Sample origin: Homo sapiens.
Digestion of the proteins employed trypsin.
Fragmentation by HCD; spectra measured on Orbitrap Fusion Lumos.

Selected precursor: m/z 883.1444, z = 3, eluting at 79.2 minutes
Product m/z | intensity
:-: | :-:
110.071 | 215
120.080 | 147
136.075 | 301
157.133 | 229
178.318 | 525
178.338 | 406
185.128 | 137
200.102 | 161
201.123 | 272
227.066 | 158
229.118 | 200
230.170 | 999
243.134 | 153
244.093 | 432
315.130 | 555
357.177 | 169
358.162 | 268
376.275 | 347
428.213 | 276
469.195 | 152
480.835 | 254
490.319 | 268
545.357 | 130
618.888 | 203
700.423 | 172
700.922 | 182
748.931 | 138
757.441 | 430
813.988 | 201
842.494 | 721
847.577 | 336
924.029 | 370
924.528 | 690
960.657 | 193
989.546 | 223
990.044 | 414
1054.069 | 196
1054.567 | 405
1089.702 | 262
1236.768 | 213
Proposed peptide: IAQDLEMYGINYFEIK[TMT6plex]NK[TMT6plex]
Est. probability: 99%
Error: -0.7 ppm
Backbone bonds with an ion: 15 of 17
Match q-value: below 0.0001
Species: Homo sapiens
Peak labels:
230.170  whole tag
842.494  y10^2
924.528  y11^2 isotope
315.130  int(AQD)
244.093  int(QD)
757.441  y8^2
990.044  y12^2 isotope
1054.567  y13^2 isotope
924.029  y11^2
376.275  y1
847.577  y3
136.075  imm. Y
428.213  b4
201.123  int(DL-28)
490.319  y2
358.162  int(DLE)
1089.702  y5
480.835  y4^2
157.133  a2
989.546  y12^2
1236.768  y6
618.888  y6^2
813.988  y9^2
229.118  int(DL)
1054.069  y13^2
960.657  y4
700.922  y7^2 isotope
700.423  y7^2
357.177  int(QDL)
200.102  int(AQ)
243.134  int(LE)
120.080  imm. F
748.931  y8-17^2
185.128  b2
545.357  y5^2